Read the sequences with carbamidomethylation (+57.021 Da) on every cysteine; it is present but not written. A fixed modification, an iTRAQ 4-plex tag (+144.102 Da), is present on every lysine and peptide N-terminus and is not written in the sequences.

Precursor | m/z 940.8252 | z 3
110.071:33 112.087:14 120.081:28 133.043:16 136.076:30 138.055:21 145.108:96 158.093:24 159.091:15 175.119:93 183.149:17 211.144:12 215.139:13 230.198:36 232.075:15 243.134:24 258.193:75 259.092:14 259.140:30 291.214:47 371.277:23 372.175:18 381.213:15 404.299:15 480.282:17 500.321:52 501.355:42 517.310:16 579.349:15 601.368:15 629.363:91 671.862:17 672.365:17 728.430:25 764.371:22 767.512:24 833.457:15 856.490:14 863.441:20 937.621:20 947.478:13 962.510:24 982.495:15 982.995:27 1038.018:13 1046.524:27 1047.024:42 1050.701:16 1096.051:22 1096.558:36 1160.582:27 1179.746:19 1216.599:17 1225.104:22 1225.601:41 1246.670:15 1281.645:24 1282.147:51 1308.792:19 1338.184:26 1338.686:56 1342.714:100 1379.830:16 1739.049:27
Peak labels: 175.119 is y1; 517.310 is y5; 764.371 is y7; 863.441 is y8; 962.510 is y9; 1342.714 is y13; 671.862 is y13^2; 982.495 is y18^2; 1046.524 is y19^2; 1096.051 is y20^2; 1160.582 is y21^2; 1225.104 is y22^2; 1281.645 is y23^2; 258.193 is b1; 371.277 is b2; 500.321 is b3; 629.363 is b4; 728.430 is b5; 856.490 is b6; 158.093 is y1-NH3; 259.140 is y2-NH3; 1038.018 is y19-NH3^2; 230.198 is a1; 601.368 is a4; 215.139 is int(IT); 232.075 is int(AC); 243.134 is int(LE); 259.092 is int(EE); 372.175 is int(LEE); 381.213 is int(PPSV); 480.282 is int(PPSVV); 579.349 is int(PPSVVV); 112.087 is imm R-NH3; 120.081 is imm F; 133.043 is imm C(cam); 145.108 is whole tag; 672.365 is y13^2 isotope; 982.995 is y18^2 isotope; 1047.024 is y19^2 isotope; 1096.558 is y20^2 isotope; 1225.601 is y22^2 isotope; 1282.147 is y23^2 isotope
Rank 1: LLEEVQACFSRPPSVVVSCAGITR picked at isotope +1 (0.90)
Formula: C119[13C]3H203N34[15N]O37S2
Theoretical neutral mass: 2818.4592 Da
Taxon: Mus musculus
Order taken from the database: A7-R11, P12-V15, S18-C19, A20-T23

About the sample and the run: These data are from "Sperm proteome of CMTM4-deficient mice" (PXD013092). Organism(s): Mus musculus. The sample: material: sperm; itraq mix: Cmtm4 knockout and wild type. Digestion protease: trypsin. Data were collected on Q Exactive.